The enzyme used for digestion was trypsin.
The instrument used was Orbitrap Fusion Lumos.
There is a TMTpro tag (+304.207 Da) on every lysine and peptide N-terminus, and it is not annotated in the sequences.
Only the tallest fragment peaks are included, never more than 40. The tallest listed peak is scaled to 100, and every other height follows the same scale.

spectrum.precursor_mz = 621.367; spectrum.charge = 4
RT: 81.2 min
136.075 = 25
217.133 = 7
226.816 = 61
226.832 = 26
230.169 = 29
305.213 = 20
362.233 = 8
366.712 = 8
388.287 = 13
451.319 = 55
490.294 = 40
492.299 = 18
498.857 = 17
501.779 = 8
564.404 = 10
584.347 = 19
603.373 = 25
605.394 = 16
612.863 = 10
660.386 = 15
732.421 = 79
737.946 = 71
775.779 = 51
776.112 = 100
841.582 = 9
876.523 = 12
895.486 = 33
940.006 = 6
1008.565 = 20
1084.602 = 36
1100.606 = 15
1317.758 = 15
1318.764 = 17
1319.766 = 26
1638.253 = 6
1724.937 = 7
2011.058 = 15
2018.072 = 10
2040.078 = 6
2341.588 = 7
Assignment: GQIEYIPFPDKLK, carrying a sodium ion in place of a proton (+21.982 Da) at an undetermined site [90%]
Neutral mass: 2481.439 Da
Labelled peaks: imm. Y (136.075), whole tag (305.213), b1 (362.233), y1 (451.319), b2 (490.294), y7+++ (492.299), y3++ (498.857), y2 (564.404), y9+++ (584.347), b3 (603.373), b4 (732.421), y7++ (737.946), b5 (895.486), b6 (1008.565)